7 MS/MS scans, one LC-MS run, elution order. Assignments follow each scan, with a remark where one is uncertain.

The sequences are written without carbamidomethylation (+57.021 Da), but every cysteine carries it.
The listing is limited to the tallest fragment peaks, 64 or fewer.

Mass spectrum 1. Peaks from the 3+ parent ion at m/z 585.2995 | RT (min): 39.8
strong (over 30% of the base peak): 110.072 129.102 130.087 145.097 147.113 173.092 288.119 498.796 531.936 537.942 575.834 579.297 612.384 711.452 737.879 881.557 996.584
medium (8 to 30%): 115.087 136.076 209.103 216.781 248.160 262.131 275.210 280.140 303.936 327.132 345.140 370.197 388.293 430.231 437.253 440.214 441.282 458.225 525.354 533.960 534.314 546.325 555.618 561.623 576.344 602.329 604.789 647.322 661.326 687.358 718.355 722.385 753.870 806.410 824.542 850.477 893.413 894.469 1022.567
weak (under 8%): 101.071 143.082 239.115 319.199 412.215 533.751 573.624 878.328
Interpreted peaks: 101.071 = imm(Q), 110.072 = imm(H), 115.087 = a2+, 129.102 = y1-H2O+, 130.087 = y1-NH3+, 143.082 = b2+, 147.113 = y1+, 248.160 = y2+, 262.131 = b3-H2O+, 280.140 = b3+, 319.199 = y3+, 537.942 = y14+++, 546.325 = y5+, 561.623 = y15+++, 579.297 = p-H2O+++, 604.789 = b11++, 661.326 = b12++, 687.358 = y12++, 718.355 = b13++, 737.879 = y13++, 753.870 = b14++, 806.410 = y14++
ID: AAHTAERLDQDINATK - 99%
Intensity explained: 38%; Protein: Cdc42-interacting protein 4 (Trip10, Q8CJ53)
Further peaks fit a co-eluting peptide: TADGIVSHLKK [z=2] - 173.092 = b2+, 275.210 = y2+, 288.119 = b3+, 345.140 = b4+, 388.293 = y3+, 458.225 = b5+, 525.354 = y4+, 612.384 = y5+, 711.452 = y6+, 824.542 = y7+, 881.557 = y8+, 894.469 = b9+, 996.584 = y9+, 1022.567 = b10+

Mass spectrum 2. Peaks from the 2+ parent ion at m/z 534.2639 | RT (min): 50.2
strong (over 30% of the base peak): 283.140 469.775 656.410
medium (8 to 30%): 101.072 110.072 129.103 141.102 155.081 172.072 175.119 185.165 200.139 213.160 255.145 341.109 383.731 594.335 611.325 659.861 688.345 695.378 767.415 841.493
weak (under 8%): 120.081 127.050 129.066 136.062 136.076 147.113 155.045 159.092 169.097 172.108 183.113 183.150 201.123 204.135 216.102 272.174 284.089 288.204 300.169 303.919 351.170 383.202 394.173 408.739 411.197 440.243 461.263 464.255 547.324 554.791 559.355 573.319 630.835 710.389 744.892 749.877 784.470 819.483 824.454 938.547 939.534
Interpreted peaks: 120.081 = imm(F), 129.103 = y1-H2O+, 147.113 = y1+, 155.045 = b2-NH3+, 172.072 = b2+, 204.135 = y2+, 284.089 = b3-NH3+, 341.109 = b4-NH3+, 351.170 = y3+, 464.255 = y4+, 547.324 = y5-CH4SO+, 611.325 = y5+, 710.389 = y6+, 767.415 = y7+
ID: GNEGVFIM(+15.99)GK - 90%
Intensity explained: 16%
Further peaks fit a co-eluting peptide: GAPGQPGTILR [z=2] - 129.066 = b2+, 175.119 = y1+, 283.140 = b4+, 288.204 = y2+, 411.197 = b5+, 559.355 = y5+, 656.410 = y6+, 784.470 = y7+, 841.493 = y8+, 938.547 = y9+

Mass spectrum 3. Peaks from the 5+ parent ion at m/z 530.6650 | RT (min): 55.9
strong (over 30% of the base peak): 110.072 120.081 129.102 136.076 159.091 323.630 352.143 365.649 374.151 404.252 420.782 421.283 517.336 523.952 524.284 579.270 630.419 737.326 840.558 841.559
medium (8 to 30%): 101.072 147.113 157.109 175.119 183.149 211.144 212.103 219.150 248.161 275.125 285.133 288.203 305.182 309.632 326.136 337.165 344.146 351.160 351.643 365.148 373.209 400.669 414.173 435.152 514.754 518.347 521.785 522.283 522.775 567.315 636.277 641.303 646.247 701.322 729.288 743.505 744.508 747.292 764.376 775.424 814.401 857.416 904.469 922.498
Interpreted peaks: 110.072 = imm(H), 120.081 = imm(F), 129.102 = y1-H2O+, 136.076 = imm(Y), 147.113 = y1+, 159.091 = imm(W), 219.150 = a2+, 248.161 = y2+, 404.252 = y4+, 567.315 = y5+, 764.376 = b14++, 857.416 = b15++
ID: FVEDTKKGVHAEEGWPNSAYGVTK - 90%
Intensity explained: 18%; Protein: Carbonyl reductase [NADPH] 1 (Cbr1, P48758)

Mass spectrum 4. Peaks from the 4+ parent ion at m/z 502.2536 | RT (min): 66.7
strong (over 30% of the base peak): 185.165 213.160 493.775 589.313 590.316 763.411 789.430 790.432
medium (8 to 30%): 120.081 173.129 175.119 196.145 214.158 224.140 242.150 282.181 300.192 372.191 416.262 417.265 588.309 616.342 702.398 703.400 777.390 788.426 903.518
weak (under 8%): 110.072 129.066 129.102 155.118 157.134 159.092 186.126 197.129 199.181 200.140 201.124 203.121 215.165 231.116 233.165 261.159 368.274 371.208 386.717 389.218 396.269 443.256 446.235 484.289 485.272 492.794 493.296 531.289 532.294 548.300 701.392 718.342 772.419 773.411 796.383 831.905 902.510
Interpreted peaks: 110.072 = imm(H), 175.119 = y1+, 203.121 = a2+, 231.116 = b2+, 718.342 = y12++, 796.383 = y14++, 831.905 = y15++
ID: MVLAGVGVEHEHLVECAR - 90%
Intensity explained: 4%; Protein: Mitochondrial-processing peptidase subunit alpha (Pmpca, Q9DC61)
Further peaks fit a co-eluting peptide: VLSIGDGIAR [z=2] - 213.160 = b2+, 300.192 = b3+, 416.262 = y4+, 531.289 = y5+, 588.309 = y6+, 701.392 = y7+, 788.426 = y8+

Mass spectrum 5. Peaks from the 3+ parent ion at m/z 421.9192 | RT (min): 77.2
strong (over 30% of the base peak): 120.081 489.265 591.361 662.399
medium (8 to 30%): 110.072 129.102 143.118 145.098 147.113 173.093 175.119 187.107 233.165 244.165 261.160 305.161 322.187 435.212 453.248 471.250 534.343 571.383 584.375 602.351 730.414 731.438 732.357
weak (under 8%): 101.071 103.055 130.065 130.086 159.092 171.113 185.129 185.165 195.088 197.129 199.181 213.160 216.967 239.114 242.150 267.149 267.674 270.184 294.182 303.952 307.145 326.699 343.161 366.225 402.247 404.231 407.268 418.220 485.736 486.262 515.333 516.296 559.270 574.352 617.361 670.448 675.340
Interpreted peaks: 120.081 = imm(F), 143.118 = GL-CO internal, 171.113 = GL internal, 175.119 = y1+, 185.129 = IA internal, 185.165 = LV-CO internal, 213.160 = LV internal, 242.150 = IAG internal, 267.674 = y4++, 270.184 = GLV internal, 305.161 = y2-NH3+, 322.187 = y2+, 404.231 = y3-NH3+, 489.265 = b5+, 534.343 = y4+, 591.361 = y5+, 602.351 = b6+, 662.399 = y6+, 730.414 = b8+
ID: KTGTTIAGLVFR - 99%
Intensity explained: 53%; Protein: Proteasome subunit beta type-10 (Psmb10, O35955)

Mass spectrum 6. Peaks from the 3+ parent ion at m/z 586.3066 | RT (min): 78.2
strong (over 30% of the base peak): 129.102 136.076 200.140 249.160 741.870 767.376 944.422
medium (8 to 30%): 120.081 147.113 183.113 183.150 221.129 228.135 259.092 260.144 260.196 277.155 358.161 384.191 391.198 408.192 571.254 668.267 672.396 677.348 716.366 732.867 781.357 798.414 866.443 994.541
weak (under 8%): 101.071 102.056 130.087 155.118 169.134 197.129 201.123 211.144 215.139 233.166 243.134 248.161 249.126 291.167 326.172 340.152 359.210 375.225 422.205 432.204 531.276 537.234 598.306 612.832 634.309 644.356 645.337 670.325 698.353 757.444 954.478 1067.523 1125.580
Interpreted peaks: 101.071 = imm(Q), 102.056 = imm(E), 120.081 = imm(F), 221.129 = a2+, 249.126 = b2+, 598.306 = y5+, 954.478 = y8+
ID: TFQALEIDLQAQHSR - 60%
Further peaks fit a co-eluting peptide: YLEEVMKVPVYCTK [z=3] - 147.113 = y1+, 248.161 = y2+, 277.155 = b2+, 408.192 = y3+, 571.254 = y4+, 634.309 = b5+, 670.325 = y5+, 767.376 = y6+, 866.443 = y7+, 994.541 = y8+, 1125.580 = y9+

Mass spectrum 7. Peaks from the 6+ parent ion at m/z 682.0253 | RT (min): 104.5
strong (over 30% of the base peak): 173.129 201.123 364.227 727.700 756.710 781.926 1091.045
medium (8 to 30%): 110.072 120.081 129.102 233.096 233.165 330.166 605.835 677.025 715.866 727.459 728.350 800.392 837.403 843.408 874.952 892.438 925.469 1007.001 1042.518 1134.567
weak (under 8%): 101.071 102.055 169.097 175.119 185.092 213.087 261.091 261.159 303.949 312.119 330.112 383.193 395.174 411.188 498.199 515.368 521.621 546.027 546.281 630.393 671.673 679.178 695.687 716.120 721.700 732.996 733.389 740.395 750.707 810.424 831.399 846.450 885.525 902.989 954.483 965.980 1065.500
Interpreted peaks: 101.071 = a1+, 102.055 = imm(E), 110.072 = imm(H), 120.081 = imm(F), 175.119 = y1+, 312.119 = b3-NH3+, 364.227 = y6++, 383.193 = APDV internal, 411.188 = b4-NH3+, 515.368 = y4+, 605.835 = y11++, 630.393 = y5+, 679.178 = p-NH3^6, 727.459 = y6+, 727.700 = y19+++, 800.392 = b7-NH3+, 885.525 = y8+, 1042.518 = y18++, 1091.045 = y19++
ID: QEAVFEILDKPGETHVIPYEMLHVTPPMSAPDVLKR - 60%

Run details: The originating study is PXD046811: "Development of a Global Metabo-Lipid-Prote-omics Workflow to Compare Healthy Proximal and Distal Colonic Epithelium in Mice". The origin of the sample is Mus musculus. Sample details: genotype: wild type; health: healthy. Proteolytic enzyme: trypsin. MS2 spectra: HCD, acquired on Q Exactive HF-X.